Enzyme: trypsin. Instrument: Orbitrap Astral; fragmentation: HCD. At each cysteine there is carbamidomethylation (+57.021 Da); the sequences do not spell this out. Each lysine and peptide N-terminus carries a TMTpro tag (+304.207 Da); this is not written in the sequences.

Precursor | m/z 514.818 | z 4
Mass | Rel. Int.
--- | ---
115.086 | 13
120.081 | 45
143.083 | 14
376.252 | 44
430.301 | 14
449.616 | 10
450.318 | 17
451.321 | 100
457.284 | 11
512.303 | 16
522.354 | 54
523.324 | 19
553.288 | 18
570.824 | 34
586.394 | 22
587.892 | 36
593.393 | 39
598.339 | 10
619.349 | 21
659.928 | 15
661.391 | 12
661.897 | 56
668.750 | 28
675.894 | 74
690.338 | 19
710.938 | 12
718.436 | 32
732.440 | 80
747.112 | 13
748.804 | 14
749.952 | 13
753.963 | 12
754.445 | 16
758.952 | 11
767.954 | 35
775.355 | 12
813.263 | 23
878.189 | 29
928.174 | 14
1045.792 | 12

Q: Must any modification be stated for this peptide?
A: No, nothing to report.

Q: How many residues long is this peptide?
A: 13 residues long.

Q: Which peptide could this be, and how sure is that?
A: AFSQFVRPLIAAK (confidence 99%)

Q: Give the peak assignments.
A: y1 +K = 451.321; y2 +A = 522.354; y3 +A = 593.393; y8^2 = 586.394; y9^2 +F = 659.928; b1 +A = 376.252; b2 +F = 523.324; b7^2 = 570.824; b8^2 +P = 619.349; b9^2 +L = 675.894; b10^2 +I = 732.440; b11^2 +A = 767.954; b11-H2O^2 = 758.952; F immonium = 120.081